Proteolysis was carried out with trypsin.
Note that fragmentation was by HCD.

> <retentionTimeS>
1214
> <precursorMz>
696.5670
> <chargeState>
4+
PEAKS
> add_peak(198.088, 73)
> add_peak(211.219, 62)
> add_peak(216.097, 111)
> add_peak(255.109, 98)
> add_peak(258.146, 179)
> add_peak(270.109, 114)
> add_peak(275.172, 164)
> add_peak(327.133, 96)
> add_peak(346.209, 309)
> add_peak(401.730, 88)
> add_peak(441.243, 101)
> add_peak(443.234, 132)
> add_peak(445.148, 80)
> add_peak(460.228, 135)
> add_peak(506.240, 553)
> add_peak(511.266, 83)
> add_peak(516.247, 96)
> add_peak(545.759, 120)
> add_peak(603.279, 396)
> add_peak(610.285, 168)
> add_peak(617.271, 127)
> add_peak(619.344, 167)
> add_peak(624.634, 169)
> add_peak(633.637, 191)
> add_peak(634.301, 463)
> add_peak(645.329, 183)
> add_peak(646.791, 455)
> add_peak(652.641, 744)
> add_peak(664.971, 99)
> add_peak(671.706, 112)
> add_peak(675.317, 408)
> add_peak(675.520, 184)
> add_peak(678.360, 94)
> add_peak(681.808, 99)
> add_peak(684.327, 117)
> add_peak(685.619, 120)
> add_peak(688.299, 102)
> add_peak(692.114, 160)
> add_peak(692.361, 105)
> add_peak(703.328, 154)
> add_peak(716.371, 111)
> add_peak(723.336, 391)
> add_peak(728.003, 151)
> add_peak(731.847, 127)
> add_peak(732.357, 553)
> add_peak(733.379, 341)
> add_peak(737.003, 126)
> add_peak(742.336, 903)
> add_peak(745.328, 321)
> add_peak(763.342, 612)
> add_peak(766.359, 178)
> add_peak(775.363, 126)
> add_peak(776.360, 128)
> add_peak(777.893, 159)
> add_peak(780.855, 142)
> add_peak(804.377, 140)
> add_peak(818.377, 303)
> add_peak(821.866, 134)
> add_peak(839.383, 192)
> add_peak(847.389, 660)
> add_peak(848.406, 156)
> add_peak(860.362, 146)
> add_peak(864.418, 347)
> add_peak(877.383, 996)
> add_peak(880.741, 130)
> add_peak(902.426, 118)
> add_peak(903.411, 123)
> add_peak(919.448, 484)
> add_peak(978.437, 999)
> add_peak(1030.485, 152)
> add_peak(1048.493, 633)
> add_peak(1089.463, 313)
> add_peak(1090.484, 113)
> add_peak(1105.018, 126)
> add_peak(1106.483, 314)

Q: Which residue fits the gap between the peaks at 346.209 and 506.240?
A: Observed difference: 160.031. Matching residue: cysteine (C) with carbamidomethylation. Residue mass: 160.031.

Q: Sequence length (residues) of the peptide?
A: The peptide is 24 residues long.

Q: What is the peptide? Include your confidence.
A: (carb)-RKDTTSDKDDSLGSQQTNEQC(cam)AQK
P(correct): 99%
Alternatives: nothing close

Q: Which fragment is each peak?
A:
ion	m/z
int SQ-H2O	198.088
int SQ	216.097
y2-NH3	258.146
y2	275.172
y3	346.209
b3	443.234
y4	506.240
b9 2+	545.759
b10 2+	603.279
y5-NH3	617.271
y5	634.301
b5	645.329
b11 2+	646.791
b12 2+	703.328
b13-NH3 2+	723.336
b13 2+	731.847
b6	732.357
y6-H2O	745.328
y6	763.342
b14-H2O 2+	766.359
b14 2+	775.363
y14-H2O 2+	780.855
b15 2+	839.383
b7	847.389
y7-NH3	860.362
y7	877.383
b16 2+	903.411
y8	978.437
y9-NH3	1089.463
y9	1106.483

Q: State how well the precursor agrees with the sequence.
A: The calculated m/z comes out at 696.5679, for an error of -1.3 ppm.